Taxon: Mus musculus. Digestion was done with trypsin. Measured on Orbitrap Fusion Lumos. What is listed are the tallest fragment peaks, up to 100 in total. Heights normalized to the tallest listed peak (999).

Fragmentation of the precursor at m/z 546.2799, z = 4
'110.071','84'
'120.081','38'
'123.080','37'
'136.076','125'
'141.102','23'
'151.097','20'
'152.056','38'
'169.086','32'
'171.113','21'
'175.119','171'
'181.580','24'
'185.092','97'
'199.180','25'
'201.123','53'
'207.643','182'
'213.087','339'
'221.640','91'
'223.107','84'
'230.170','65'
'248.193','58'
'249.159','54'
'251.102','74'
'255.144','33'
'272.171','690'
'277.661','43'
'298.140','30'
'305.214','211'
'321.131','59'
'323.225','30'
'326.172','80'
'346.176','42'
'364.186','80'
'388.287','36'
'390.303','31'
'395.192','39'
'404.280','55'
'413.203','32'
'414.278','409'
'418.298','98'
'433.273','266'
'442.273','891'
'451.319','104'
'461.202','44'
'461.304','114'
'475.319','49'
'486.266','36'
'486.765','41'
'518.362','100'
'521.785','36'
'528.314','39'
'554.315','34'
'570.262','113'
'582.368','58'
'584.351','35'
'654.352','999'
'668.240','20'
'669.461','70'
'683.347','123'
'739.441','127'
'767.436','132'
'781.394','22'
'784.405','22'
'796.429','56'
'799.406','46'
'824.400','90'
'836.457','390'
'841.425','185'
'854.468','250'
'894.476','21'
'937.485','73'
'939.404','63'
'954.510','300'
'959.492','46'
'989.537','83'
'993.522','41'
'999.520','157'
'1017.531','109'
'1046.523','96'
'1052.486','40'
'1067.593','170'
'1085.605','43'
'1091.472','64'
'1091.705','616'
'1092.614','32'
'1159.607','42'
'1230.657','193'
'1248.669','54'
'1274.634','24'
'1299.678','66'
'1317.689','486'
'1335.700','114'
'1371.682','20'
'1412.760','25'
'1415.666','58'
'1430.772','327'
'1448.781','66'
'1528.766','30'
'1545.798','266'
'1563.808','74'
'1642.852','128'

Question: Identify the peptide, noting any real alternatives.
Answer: (tmtpro)-HPDISYILGTEGRS(ph)PR - 99%

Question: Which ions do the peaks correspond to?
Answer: y1 175.119 | y2 272.171 | y4++ 298.140 | y8 939.404 | y9 1052.486 | y12 1415.666 | b1 442.273 | b1++ 221.640 | b3 654.352 | b4 767.436 | b5 854.468 | b6 1017.531 | y2-NH3 255.144 | y5-H3PO4 554.315 | y5-H3PO4++ 277.661 | y7-H3PO4 784.405 | y8-H3PO4 841.425 | y8-H2O++ 461.202 | y9-H3PO4 954.510 | y10-H3PO4 1067.593 | y11-H3PO4 1230.657 | y12-H3PO4 1317.689 | y13-H3PO4 1430.772 | y14-H3PO4 1545.798 | y15-H3PO4 1642.852 | b5-H2O 836.457 | b6-H2O 999.520 | a1 414.278 | a4 739.441 | a6 989.537 | p-H3PO4++++ 521.785 | internal-LG 171.113 | internal-PD-CO 185.092 | internal-IS 201.123 | internal-PD 213.087 | internal-SY-CO 223.107 | internal-SY 251.102 | internal-PDI 326.172 | internal-ISY-H2O 346.176 | internal-ISY 364.186 | internal-PDIS 413.203 | H immonium 110.071 | Y immonium 136.076 | tag ion 305.214

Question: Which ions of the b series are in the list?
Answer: b1, b3, b4, b5 and b6.

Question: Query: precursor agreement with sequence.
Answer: Computed m/z 546.2799, giving 0.0 ppm error.

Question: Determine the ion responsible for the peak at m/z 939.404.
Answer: m/z 939.404 represents y8, namely the last 8 residues (GTEGRSPR), charge 1+.

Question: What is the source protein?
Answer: Nuclear pore complex protein Nup107 (Nup107, Q8BH74), residues 74 to 89.